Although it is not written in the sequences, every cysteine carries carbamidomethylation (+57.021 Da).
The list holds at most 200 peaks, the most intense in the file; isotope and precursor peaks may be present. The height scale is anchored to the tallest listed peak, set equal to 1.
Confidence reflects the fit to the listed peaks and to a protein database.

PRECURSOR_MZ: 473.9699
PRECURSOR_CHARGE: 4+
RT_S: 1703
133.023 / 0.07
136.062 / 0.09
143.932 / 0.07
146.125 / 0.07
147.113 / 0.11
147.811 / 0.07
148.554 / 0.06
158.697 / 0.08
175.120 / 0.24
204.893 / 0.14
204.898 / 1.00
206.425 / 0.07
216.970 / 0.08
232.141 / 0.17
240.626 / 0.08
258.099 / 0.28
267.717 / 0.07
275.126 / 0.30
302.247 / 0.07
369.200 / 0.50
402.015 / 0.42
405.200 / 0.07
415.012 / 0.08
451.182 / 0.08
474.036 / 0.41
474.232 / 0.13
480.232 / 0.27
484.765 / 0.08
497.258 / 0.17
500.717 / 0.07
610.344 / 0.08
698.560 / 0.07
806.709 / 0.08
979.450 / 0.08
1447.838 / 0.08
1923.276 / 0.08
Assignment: HHFEDRENSMIQHGR
Estimated confidence: very likely, 90%
PTMs: none; Formula: C78H117N29O25S; Calculated monoisotopic mass: 1891.8496 Da; Matched intensity: 29%; Bonds covered: 6 of 14; Precursor neutral mass: 1891.850 Da; Order not shown by the fragments: F3-M10
Marked peaks: 175.120 y1; 232.141 y2; 275.126 b2; 369.200 y3; 480.232 y4-17; 497.258 y4; 610.344 y5

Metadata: enzyme=trypsin. Instrument of acquisition: Q Exactive.